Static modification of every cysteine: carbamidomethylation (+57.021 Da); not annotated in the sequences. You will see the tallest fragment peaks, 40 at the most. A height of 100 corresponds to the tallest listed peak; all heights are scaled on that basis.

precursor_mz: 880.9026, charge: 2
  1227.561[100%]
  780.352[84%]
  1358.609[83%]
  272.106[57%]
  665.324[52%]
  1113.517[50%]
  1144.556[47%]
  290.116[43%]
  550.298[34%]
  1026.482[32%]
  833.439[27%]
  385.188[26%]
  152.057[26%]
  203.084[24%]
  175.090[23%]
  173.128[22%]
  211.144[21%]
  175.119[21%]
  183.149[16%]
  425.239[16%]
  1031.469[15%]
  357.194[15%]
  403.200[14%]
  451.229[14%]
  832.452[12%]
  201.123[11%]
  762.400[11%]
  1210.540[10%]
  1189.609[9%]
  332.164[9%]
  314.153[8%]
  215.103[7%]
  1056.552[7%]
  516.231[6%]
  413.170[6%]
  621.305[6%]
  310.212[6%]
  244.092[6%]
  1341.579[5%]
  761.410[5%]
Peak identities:
1227.561,y10
780.352,y6
1358.609,y11
272.106,b3-H2O
665.324,y5
1113.517,y9
290.116,b3
550.298,y4
1026.482,y8
385.188,b4-H2O
203.084,b2
175.090,a2
173.128,SI-CO internal
175.119,y1
403.200,b4
451.229,y3
201.123,SI internal
1210.540,y10-NH3
332.164,MSI internal
314.153,MSI-H2O internal
215.103,VN(deam) internal
516.231,b5-H2O
1341.579,y11-NH3
Possible sequences:
- AMSIMNSFVN(deam)DVFER: almost certain, 99%
Modified residues: deamidation on N10 | Molecular formula: C76H117N19O25S2 | Theoretical neutral mass: 1759.7909 Da | Precursor error: -0.2 ppm

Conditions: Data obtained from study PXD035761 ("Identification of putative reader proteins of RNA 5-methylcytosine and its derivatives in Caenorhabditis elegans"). Sampled organism(s): Caenorhabditis elegans. Experimental condition: material: whole worm lysate, RNA bait pulldown; time: gravid adult; medium: NGM plates with E. coli HB101. Proteolytic enzyme: trypsin. Instrument: Q Exactive. Peaks come from MaxQuant's processed lists, in which most multiply charged fragments are given as 1+.